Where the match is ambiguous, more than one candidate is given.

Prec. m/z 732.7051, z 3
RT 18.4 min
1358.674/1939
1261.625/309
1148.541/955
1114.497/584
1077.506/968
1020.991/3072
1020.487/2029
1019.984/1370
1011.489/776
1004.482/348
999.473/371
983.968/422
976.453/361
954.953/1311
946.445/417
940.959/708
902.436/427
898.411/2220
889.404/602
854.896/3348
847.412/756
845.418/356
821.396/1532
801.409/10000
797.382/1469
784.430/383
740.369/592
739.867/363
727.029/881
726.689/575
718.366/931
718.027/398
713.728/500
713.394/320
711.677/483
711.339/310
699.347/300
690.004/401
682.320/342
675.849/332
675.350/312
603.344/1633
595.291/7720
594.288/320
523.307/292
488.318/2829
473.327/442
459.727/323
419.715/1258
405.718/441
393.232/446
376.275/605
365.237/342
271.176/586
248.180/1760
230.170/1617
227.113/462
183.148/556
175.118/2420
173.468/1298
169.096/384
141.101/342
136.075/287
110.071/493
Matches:
* [TMT6plex]-YSDSRPIATEEDDSLLR	confident
Modifications: a TMT 6/10/11-plex tag on the N-terminus
Molecular formula: C90[13C]4H151N24[15N]O35
Theoretical neutral mass: 2195.0909 Da
Explained intensity: 71%
Cleavages seen: 15 of 16
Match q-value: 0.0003
Observed mass: 2195.093 Da
Residues whose order the peaks leave open: S2-D3
Peak annotations: 136.075 -> immonium Y, 175.118 -> y1, 230.170 -> cleaved tag, 271.176 -> y2-NH3, 365.237 -> a1, 393.232 -> b1, 419.715 -> b5++, 459.727 -> b6-NH3++, 488.318 -> y4, 595.291 -> b3, 603.344 -> y5, 675.350 -> b10++, 675.849 -> b10++ isotope, 682.320 -> b4, 718.366 -> y6, 727.029 -> prec-NH3+++, 739.867 -> b11++, 740.369 -> b11++ isotope, 797.382 -> b12++, 801.409 -> y14++, 821.396 -> b5-NH3, 847.412 -> y7, 854.896 -> b13++, 889.404 -> b14-H2O++, 898.411 -> b14++, 902.436 -> y16++, 946.445 -> b15-NH3++, 954.953 -> b15++, 976.453 -> y8, 1011.489 -> b16++, 1077.506 -> y9, 1148.541 -> y10, 1261.625 -> y11, 1358.674 -> y12

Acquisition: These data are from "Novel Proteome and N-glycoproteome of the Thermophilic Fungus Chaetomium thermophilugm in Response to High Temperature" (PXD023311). Taxon: Thermochaetoides thermophila. Conditions of this sample: strain: CGMCC 3.17990; material: mycelium; medium: CCM medium; time: 3 days growth; temperature: 30, 50 and 55 °C mixed in one TMT set; fraction: 1. Cleavage enzyme: trypsin. Fragmentation by HCD; spectra measured on Q Exactive Plus.